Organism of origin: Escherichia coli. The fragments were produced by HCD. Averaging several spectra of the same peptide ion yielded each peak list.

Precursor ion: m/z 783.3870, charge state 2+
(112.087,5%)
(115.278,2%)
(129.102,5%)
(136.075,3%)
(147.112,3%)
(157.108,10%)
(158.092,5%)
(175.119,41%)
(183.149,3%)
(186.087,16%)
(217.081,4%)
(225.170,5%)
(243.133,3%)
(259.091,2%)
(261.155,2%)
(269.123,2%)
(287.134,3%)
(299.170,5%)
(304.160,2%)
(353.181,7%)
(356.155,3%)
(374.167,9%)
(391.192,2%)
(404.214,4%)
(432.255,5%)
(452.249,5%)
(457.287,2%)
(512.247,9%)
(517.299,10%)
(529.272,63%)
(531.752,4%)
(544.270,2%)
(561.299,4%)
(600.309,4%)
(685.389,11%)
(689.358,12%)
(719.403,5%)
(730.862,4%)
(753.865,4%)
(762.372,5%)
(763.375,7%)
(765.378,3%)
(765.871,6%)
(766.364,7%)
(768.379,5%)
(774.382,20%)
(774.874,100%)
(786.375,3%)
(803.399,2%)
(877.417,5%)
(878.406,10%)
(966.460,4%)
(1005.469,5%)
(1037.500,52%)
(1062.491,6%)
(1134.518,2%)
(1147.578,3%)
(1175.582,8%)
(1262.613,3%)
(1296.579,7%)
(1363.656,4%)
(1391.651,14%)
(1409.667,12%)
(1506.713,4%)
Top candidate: RIGSDAYNQGLSER - 99%
Formula: C64H104N22O24 | Calculated monoisotopic mass: 1564.7594 Da | Matched intensity: 78% | Cleavages seen: 11 of 13 | Species: Escherichia coli | Order not fixed by the main ion series: G3-D5
Ions assigned:
ion	m/z
parent-NH3^2	774.874
b5	529.272
y9	1037.500
y1	175.119
parent-H2O^2	774.382
int(QG)	186.087
b13	1391.651
y6	689.358
y13	1409.667
y1-H2O	157.108
y3-NH3	374.167
b5-NH3	512.247
b11	1175.582
b7	763.375
y12	1296.579
b10	1062.491
y1-NH3	158.092
b8	877.417
immonium R-NH3	112.087
b9	1005.469
int(QGL)	299.170
int(SE)	217.081
a13	1363.656
b6	600.309
b10^2	531.752
y8	966.460
y5	561.299
y2-NH3	287.134
immonium Y	136.075
a11	1147.578
b12	1262.613
y7-NH3	786.375
y7	803.399
y3	391.192
y10-H2O	1134.518
y5-NH3	544.270
y2	304.160